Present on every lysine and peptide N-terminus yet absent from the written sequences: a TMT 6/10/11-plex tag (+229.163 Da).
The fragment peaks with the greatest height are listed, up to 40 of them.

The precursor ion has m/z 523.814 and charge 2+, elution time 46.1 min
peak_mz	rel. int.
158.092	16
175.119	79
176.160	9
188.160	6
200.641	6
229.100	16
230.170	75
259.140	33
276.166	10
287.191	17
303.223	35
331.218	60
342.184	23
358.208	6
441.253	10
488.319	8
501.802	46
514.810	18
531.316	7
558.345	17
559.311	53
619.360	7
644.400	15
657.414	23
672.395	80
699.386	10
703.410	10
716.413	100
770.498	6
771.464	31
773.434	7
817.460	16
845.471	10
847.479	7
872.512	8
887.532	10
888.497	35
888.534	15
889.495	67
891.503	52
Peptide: TPMLVTR
Certainty: 99%
Modified residues: only the fixed ones | Molecular formula: C43[13C]4H84N11[15N]O12S | Calculated mass: 1045.6157 Da | Matched intensity: 66% | Bonds covered: 6 of 6 | Protein match: Protein windpipe (wdp, Q9W266) | Position in protein: 645-651 | Species: Drosophila melanogaster | Residues the ladder does not order: none
Marked peaks:
* 158.092 = y1-NH3
* 175.119 = y1
* 229.100 = internal PM
* 230.170 = cleaved tag
* 259.140 = y2-NH3
* 276.166 = y2
* 303.223 = a1
* 331.218 = b1
* 342.184 = internal PML
* 358.208 = y3-NH3
* 441.253 = internal PMLV
* 488.319 = y4
* 514.810 = p-H2O++
* 531.316 = a3
* 559.311 = b3
* 619.360 = y5
* 644.400 = a4
* 672.395 = b4
* 699.386 = y6-NH3
* 716.413 = y6
* 771.464 = b5
* 872.512 = b6

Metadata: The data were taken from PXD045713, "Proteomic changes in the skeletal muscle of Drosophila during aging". The origin of the sample is Drosophila melanogaster. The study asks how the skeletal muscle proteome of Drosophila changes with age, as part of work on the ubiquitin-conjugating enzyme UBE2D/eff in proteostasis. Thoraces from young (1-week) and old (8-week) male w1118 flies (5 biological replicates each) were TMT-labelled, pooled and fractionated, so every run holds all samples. Conditions of this sample: run type: fraction series; strain: w1118; material: thorax (skeletal muscle), male; mixed conditions: age 1 week and 8 weeks; fraction: 1. Proteins were proteolysed with trypsin. Recorded with HCD fragmentation (instrument: Orbitrap Fusion).